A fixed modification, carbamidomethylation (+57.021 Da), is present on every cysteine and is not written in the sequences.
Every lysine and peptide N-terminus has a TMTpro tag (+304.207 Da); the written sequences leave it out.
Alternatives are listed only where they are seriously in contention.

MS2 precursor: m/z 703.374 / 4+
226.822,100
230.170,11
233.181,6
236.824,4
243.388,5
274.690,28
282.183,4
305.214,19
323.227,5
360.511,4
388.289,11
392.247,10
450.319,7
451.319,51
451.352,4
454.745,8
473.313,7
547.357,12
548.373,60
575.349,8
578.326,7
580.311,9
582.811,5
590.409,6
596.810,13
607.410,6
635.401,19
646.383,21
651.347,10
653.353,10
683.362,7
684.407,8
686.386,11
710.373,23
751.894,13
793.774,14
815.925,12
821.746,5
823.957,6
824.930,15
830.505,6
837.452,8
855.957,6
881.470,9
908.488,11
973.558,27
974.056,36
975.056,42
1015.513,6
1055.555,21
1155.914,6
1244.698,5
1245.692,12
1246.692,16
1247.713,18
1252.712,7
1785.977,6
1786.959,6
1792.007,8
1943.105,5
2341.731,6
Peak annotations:
451.319	y1
548.373	y2
274.690	y2++
635.401	y3
580.311	b3
651.347	b4
837.452	b6
908.488	b7
1055.555	b8
596.810	b9++
653.353	b10++
710.373	b11++
824.930	b13++
881.470	b14++
751.894	b12-H2O++
815.925	b13-H2O++
1015.513	b17-NH3++
305.214	intact tag
Sequences that fit:
* GSMASVAFHLNTQLNNGESPK | 99%
Cleavages seen: 13 of 20; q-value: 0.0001; Precursor neutral mass: 2809.467 Da; Residues the ladder does not order: G1-M3, S5-V6, T12-Q13, N15-E18

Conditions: Proteins were cut into peptides with trypsin. Acquired on Orbitrap Fusion Lumos.